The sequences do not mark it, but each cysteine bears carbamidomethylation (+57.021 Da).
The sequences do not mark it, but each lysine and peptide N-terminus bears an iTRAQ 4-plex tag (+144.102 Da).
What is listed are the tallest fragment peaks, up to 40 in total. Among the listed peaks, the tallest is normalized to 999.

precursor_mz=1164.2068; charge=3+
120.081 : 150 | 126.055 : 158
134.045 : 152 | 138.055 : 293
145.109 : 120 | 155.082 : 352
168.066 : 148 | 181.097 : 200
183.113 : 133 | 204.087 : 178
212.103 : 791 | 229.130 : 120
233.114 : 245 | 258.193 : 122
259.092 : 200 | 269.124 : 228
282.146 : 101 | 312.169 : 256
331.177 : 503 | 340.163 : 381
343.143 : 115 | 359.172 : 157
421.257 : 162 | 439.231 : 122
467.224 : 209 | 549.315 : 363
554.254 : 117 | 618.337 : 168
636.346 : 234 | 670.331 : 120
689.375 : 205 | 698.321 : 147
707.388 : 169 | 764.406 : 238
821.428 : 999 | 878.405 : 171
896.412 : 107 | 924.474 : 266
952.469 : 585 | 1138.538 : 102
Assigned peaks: 134.045 y(1) +D | 233.114 y(2) +V | 258.193 b(1) +L | 421.257 b(2) +Y | 549.315 b(3) +Q | 636.346 b(4) +S | 707.388 b(5) +A | 764.406 b(6) +G | 821.428 b(7) +G | 952.469 b(8) +M | 618.337 b(4)-H2O | 689.375 b(5)-H2O | 924.474 a(8) | 212.103 int(PGG) | 269.124 int(PGGG) | 282.146 int(PPS) | 340.163 int(PGGGA) | 343.143 int(GGMP) | 359.172 int(PGGF) | 467.224 int(PPSGGA) | 120.081 imm(F) | 145.109 intact tag
Top candidate: LYQSAGGMPGGMPGGFPGGGAPPSGGASSGPTIEEVD (0.90)
Error: +1.3 ppm
Explained intensity: 64%
Bond coverage: 10 of 36
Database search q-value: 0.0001
Species: Mus musculus
Measured neutral mass: 3489.599 Da
Residues whose order the peaks leave open: P9-E35

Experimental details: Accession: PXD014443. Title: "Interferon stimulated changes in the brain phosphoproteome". The sample under study is from Mus musculus. Sample conditions: material: primary astrocytes; extract: singly phosphorylated peptides; fraction: 2. For digestion, trypsin was used. Spectra from Q Exactive.